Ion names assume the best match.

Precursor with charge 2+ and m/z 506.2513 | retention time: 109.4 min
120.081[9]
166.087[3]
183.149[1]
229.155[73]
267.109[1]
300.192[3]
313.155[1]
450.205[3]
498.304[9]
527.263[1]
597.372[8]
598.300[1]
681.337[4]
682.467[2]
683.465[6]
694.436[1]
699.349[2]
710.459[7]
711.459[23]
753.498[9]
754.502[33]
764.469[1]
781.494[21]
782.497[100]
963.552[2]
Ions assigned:
y1 +F: 166.087
y2 +F: 313.155
b2 +HE: 267.109
b4 +FI: 527.263
b5 +A: 598.300
b6 +T: 699.349
b6-H2O: 681.337
Imm-F: 120.081
Assignment: HEFIATFF (confidence 0.90)
Matched intensity: 7%
Backbone bonds with an ion: 5 of 7
Order taken from the database: H1-E2, F3-I4

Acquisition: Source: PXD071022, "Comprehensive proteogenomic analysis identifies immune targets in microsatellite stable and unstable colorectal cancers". Sample origin: Homo sapiens. Recorded for this sample: material: primary tumor tissue (large intestine); clinical group: colorectal adenocarcinoma; extract: HLA class I peptides (W6/32 immunoprecipitation). Protease: none. Mass spectrometer used: Orbitrap Ascend.